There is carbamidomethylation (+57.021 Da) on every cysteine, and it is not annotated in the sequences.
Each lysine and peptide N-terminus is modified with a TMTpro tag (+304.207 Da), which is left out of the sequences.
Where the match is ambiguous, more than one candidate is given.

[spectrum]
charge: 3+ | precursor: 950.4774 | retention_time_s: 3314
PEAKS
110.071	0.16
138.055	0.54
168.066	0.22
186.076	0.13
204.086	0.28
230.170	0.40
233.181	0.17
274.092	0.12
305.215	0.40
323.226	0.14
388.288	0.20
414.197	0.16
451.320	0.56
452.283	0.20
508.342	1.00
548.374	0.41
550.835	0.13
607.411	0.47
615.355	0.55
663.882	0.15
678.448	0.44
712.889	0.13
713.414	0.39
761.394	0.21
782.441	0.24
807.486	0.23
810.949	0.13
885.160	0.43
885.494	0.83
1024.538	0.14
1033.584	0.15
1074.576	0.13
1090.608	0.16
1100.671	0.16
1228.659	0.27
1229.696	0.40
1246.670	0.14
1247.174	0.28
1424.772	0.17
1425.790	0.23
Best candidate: FSKEEPVS[+79.9663]S[+79.9663]GPEEAVGK - 99%
Calculated mass: 2848.4119 Da
Backbone bonds with an ion: 12 of 16
Protein match: Nucleolar protein 56 (NOP56, O00567)
Location: 562-578
Interpreted peaks:
508.342 → y2
451.320 → y1
615.355 → b5++
607.411 → y3
678.448 → y4
305.215 → intact tag
1229.696 → b5
713.414 → b7++
807.486 → y5
452.283 → b1
1090.608 → y8
1033.584 → y7
663.882 → b6++
550.835 → b4++

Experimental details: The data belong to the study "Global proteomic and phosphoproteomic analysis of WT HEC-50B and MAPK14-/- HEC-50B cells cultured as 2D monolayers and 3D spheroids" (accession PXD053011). The analysed material came from Homo sapiens. Experimental condition: strain: HEC-50B; material: cells; time: 12 days culture; extract: phosphopeptides (Fe-NTA enrichment); mixed conditions: wild type and MAPK14 knockout, 2D monolayer and 3D spheroid; fraction: 4. Proteolytic enzyme: trypsin. Which instrument and fragmentation? Orbitrap Exploris 480 and HCD.